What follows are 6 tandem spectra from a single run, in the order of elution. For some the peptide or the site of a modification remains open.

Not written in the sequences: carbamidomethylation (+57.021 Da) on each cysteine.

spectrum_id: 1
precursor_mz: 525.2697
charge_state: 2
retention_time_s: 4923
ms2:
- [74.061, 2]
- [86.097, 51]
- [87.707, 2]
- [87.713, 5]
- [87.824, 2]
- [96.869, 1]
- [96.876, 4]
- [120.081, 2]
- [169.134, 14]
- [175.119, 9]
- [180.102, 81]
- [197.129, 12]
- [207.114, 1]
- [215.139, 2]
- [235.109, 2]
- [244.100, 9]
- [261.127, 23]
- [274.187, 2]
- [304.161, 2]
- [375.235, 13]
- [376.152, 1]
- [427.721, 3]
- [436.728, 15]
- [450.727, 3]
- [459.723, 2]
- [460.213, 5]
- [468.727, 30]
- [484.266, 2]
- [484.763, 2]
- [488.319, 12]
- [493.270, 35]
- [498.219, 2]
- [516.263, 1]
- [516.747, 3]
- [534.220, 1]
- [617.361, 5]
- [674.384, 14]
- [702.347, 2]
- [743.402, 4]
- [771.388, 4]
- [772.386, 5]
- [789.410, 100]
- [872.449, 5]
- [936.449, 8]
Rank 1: M[Oxidation]DGLELLSR
Probability: 55%
Close rivals: M[Oxidation]DLGELLSR 10%
Fragment annotation, taking the likeliest candidate:
175.119: y1
375.235: y3
488.319: y4
617.361: y5
498.219: b5-CH4SO
493.270: parent-CH4SO 2+
516.263: parent-H2O 2+
516.747: parent-NH3 2+
86.097: immonium L/I

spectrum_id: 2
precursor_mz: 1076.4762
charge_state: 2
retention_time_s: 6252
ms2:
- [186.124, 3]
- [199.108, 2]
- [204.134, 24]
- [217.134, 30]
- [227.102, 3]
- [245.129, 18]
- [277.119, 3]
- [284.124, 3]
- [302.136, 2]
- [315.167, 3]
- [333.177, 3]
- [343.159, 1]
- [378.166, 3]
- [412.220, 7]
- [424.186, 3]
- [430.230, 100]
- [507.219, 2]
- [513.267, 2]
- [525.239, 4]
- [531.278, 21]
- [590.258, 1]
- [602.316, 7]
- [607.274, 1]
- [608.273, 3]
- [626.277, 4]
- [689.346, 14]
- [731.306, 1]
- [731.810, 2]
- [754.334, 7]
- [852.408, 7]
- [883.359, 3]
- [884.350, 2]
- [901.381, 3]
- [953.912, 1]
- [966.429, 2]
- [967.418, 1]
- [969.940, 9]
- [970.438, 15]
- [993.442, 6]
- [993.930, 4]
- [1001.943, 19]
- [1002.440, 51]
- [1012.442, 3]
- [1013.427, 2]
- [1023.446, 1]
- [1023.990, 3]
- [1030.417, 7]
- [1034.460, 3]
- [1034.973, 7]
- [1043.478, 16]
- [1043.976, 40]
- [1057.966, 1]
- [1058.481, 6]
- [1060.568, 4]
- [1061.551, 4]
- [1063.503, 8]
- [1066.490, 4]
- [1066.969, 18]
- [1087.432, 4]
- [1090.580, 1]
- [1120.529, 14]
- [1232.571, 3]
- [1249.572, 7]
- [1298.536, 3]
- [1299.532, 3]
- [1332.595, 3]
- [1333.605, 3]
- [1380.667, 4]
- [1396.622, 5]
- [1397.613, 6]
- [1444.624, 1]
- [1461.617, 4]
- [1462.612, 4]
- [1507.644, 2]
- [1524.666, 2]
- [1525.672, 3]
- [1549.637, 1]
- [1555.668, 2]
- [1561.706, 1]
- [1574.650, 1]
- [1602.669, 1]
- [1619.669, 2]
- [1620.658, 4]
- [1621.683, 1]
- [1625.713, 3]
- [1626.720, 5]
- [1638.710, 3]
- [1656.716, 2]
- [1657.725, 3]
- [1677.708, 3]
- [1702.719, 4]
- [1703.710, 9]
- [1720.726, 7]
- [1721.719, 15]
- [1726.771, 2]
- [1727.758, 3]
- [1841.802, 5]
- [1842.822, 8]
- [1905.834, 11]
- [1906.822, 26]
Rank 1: unidentified

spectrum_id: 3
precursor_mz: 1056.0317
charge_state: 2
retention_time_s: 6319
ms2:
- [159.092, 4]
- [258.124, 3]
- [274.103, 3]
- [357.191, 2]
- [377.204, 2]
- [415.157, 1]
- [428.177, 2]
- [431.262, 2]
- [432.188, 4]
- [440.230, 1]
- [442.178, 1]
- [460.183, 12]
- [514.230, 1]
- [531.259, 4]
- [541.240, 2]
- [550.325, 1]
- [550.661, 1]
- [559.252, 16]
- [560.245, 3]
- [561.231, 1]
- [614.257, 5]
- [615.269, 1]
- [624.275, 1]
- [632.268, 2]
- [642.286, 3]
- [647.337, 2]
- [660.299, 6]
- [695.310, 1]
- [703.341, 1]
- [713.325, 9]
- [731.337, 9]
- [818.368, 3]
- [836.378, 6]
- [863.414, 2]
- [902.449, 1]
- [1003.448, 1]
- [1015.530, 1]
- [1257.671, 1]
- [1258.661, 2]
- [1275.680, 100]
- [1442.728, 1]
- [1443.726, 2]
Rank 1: unassigned

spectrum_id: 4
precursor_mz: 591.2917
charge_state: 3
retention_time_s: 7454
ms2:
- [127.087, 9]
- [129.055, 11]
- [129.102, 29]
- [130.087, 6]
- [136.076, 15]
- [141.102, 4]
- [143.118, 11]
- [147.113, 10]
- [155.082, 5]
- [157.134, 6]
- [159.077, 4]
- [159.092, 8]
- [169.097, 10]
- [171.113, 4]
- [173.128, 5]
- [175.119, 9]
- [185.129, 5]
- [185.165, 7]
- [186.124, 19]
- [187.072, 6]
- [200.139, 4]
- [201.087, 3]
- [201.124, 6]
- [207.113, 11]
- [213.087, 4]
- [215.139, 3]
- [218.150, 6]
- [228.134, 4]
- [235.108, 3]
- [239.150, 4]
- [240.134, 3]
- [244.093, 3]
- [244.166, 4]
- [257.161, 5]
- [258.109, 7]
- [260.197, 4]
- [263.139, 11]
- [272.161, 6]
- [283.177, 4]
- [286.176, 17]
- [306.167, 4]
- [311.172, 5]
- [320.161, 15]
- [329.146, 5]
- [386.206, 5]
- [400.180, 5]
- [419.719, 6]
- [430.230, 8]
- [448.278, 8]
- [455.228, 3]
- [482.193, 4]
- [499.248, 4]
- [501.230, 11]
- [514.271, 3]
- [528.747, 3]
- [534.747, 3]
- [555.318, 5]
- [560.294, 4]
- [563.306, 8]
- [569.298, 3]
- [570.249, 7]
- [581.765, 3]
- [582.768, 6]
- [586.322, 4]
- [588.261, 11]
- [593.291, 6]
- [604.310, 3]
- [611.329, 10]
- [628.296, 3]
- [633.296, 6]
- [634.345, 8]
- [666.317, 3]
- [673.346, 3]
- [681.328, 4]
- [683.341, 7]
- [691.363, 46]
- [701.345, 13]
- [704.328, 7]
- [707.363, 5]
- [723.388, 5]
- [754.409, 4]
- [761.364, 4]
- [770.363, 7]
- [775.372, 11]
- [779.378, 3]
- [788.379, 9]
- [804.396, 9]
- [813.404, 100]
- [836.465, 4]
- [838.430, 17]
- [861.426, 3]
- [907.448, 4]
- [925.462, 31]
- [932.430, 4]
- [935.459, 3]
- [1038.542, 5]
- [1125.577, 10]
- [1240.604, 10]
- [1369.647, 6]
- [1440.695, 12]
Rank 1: none found

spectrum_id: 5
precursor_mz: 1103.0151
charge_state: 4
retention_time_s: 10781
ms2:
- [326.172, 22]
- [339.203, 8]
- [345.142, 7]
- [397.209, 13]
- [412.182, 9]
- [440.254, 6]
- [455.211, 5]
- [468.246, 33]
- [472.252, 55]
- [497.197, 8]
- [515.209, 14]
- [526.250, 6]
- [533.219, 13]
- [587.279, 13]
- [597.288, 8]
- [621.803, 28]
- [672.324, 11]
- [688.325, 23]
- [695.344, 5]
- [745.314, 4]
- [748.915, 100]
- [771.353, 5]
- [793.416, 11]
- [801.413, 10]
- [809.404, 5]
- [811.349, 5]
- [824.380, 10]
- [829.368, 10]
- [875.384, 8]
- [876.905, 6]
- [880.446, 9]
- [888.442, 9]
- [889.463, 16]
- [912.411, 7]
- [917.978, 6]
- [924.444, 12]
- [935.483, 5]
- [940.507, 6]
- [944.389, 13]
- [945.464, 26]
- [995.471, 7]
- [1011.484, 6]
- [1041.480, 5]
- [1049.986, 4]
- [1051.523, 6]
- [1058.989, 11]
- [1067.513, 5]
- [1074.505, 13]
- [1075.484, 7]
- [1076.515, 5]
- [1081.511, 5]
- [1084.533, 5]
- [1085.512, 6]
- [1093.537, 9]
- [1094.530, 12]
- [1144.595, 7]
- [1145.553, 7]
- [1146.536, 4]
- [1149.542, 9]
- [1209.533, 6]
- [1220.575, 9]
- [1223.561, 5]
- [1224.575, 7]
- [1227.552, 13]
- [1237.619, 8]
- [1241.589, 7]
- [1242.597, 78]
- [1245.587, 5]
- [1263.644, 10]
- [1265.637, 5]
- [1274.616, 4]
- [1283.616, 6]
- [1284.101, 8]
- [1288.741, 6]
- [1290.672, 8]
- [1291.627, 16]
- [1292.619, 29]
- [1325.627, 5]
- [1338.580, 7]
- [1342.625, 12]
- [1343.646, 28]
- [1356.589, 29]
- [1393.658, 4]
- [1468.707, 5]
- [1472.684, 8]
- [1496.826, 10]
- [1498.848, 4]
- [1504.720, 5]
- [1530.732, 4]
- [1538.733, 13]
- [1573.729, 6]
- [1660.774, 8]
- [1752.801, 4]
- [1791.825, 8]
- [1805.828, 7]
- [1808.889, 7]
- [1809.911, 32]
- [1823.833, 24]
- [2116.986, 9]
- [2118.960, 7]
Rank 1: no peptide assigned

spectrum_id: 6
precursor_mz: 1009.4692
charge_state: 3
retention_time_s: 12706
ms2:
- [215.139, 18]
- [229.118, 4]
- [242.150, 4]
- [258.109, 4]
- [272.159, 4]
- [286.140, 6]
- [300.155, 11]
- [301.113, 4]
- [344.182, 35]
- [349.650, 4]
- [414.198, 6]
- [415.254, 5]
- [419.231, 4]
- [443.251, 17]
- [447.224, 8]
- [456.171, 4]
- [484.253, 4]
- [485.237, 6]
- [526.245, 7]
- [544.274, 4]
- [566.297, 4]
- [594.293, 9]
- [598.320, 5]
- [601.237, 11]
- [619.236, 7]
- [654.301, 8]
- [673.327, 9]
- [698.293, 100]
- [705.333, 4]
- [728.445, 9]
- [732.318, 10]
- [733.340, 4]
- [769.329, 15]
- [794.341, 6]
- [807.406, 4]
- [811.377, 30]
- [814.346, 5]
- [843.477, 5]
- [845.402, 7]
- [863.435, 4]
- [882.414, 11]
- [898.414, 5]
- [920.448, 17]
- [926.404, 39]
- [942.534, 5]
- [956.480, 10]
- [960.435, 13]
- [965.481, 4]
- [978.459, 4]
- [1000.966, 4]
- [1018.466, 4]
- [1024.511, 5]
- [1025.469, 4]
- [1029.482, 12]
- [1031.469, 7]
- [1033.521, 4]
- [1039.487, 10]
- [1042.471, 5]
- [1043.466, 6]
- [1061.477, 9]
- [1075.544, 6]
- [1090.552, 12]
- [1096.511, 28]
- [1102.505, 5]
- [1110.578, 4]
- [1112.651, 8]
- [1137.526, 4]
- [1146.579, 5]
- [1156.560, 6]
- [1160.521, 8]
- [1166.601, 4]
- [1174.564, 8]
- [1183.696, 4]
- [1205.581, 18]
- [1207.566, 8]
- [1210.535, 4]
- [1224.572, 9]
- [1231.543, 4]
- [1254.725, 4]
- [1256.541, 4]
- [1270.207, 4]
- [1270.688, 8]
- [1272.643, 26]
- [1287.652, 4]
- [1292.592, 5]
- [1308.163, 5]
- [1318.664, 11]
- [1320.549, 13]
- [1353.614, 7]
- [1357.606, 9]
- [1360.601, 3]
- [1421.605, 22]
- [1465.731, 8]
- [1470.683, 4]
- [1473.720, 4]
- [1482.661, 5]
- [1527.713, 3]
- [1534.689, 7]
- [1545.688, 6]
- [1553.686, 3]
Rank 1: no confident match

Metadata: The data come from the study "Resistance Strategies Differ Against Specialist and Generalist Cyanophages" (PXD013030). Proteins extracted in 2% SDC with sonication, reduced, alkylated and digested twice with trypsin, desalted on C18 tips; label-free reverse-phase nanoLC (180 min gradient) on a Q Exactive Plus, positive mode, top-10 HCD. The sample: organism: Synechococcus; treatment: cyanophage infection. Digestion of the proteins employed trypsin. Fragmentation was done with HCD.